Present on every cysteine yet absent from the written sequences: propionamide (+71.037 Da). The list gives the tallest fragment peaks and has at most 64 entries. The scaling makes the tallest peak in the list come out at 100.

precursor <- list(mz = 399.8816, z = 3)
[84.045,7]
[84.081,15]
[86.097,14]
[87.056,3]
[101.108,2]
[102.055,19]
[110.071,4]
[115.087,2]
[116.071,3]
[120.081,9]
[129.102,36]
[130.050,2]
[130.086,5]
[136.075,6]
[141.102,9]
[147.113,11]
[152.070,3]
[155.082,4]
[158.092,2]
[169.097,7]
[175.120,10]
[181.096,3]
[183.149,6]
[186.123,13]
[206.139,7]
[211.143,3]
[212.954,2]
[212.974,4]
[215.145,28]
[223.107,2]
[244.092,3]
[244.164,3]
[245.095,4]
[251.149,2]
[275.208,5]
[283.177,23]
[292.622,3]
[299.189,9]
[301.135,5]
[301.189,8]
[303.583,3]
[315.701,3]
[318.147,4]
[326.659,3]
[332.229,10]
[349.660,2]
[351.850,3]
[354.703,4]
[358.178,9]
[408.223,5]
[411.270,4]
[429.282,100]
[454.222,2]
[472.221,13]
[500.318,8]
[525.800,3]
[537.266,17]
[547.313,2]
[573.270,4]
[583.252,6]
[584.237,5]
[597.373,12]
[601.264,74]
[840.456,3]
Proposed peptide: M(+15.99)PINEPAPGKK
Match confidence: 99%
Mass error: +0.5 ppm
Explained intensity: 83%
Bond coverage: 10 of 10
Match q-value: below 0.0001
Residues the ladder does not order: none
Peak annotations:
  429.282 y4
  601.264 b5
  129.102 y1-H2O
  215.145 y4 2+
  283.177 int PGK
  102.055 Imm-E
  537.266 b5-CH4SO
  84.081 Imm-K-NH3
  86.097 Imm-L/I
  186.123 int GK
  472.221 b4
  597.373 y6
  147.113 y1
  332.229 y3
  141.102 int PA-CO
  299.189 y6 2+
  358.178 b3
  500.318 y5
  169.097 int PA
  84.045 Imm-E-H2O
  183.149 int PI-CO
  583.252 b5-H2O
  275.208 y2
  408.223 b4-CH4SO
  584.237 b5-NH3
  130.086 y1-NH3
  573.270 a5
  354.703 y7-H2O 2+
  155.082 int PG
  245.095 b2
  411.270 y4-H2O
  181.096 b2-CH4SO
  525.800 y10 2+
  211.143 int PI
  840.456 y8
  87.056 Imm-N
  244.092 int NE
  101.108 Imm-K

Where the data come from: Sample species: Bos taurus. Sample details: strain: German Holstein; material: kidney cortex and medulla; medium: total mixed ration, 15% crude protein. Enzyme: trypsin. Acquired on Q Exactive HF.